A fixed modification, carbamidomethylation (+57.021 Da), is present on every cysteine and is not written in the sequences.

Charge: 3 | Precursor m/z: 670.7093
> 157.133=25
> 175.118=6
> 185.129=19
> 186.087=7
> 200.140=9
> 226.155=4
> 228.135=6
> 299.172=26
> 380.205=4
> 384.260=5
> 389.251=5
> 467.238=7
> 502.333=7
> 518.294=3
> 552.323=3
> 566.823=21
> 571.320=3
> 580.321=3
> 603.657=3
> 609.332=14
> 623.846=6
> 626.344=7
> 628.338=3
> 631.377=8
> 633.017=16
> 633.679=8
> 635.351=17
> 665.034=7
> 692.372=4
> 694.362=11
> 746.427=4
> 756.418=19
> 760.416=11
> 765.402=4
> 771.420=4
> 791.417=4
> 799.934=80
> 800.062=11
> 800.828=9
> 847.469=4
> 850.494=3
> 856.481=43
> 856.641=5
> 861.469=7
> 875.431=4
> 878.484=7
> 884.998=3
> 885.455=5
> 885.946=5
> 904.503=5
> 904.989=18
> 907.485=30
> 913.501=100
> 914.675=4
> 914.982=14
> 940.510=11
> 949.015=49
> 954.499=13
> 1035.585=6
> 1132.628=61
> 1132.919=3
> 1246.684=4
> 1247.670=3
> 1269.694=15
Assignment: LANLSK[GG]HPKFEEILTR (confident, 99%)
Modifications: a diglycine remnant of ubiquitin on K6
Chemical formula: C90H148N26O26
Calculated monoisotopic mass: 2009.1058 Da
Matched intensity: 84%
Protein match: Creatine kinase M-type (Ckm, P07310)
Residues: 299-314
Organism: Mus musculus
Order not fixed by the main ion series: L14-T15
Interpreted peaks: 157.133 a_2, 175.118 y_1, 185.129 b_2, 186.087 internal AN, 200.140 internal NL-CO, 226.155 internal PK, 228.135 internal NL, 299.172 b_3, 380.205 internal K[GG]H, 389.251 y_3, 467.238 internal SK[GG]H, 502.333 y_4, 518.294 y_8 2+, 552.323 b_9 2+, 566.823 y_9 2+, 571.320 y_13 3+, 580.321 internal LSK[GG]H, 609.332 y_14 3+, 626.344 y_10-H2O 2+, 631.377 y_5, 633.017 y_15 3+, 635.351 y_10 2+, 665.034 precursor-NH3 3+, 756.418 y_11 2+, 760.416 y_6, 791.417 y_12-NH3 2+, 799.934 y_12 2+, 847.469 y_13-H2O 2+, 850.494 a_7, 856.481 y_13 2+, 861.469 b_7-NH3, 878.484 b_7, 904.503 y_14-H2O 2+, 904.989 y_14-NH3 2+, 907.485 y_7, 913.501 y_14 2+, 940.510 y_15-NH3 2+, 949.015 y_15 2+, 1035.585 y_8, 1132.628 y_9, 1269.694 y_10

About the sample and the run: The sample was sourced from Mus musculus. Sample conditions: material: tibialis anterior muscle (pooled); extract: diGly (K-ε-GG) ubiquitin remnant peptide enrichment. Digested with trypsin. Mass spectrometer: Orbitrap Fusion Lumos. Fragmentation method: HCD.